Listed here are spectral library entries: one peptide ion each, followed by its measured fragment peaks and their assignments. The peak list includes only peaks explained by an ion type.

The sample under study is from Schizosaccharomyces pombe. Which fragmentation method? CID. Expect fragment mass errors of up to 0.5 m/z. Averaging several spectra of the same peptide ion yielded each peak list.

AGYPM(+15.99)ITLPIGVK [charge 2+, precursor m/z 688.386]
496.20 11 y5-NH3
513.30 38 y5
514.30 7 y5 isotope
542.50 23 y10 2+
608.30 8 y6-H2O
626.20 16 y6
627.10 7 y6 isotope
649.10 19 b6
679.60 100 prec-H2O 2+
727.40 20 y7
750.40 52 b7
751.40 16 b7 isotope
863.20 50 b8
1229.30 13 b12
1230.30 8 b12 isotope
Posterior probability: 0.99

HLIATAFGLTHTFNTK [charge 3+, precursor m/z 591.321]
223.10 7 a2
251.20 25 b2
346.20 13 b3-H2O
509.40 9 y4
513.50 7 b10 2+
582.10 20 b11 2+
607.40 7 b6
610.30 13 y5
619.30 7 y11 2+
632.70 7 b12 2+
696.10 10 y13-H2O 2+
704.90 22 y13 2+
747.40 19 y6
748.40 6 y6 isotope
752.60 38 y14-H2O 2+
761.60 100 y14 2+
809.00 6 y15-H2O 2+
811.40 12 b8
813.80 7 b15 2+
818.20 19 y15 2+
848.50 15 y7
1018.40 8 y9
Posterior probability: 0.99

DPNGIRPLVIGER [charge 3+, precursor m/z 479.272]
310.20 8 b3-NH3
361.20 36 y3
408.90 11 y11 3+
432.40 10 b8 2+
441.10 53 y12 3+
470.50 83 y8 2+
474.30 16 y4
527.00 28 y9 2+
538.30 16 b10 2+
555.50 100 y10 2+
573.40 12 y5
612.60 89 y11 2+
Posterior probability: 0.99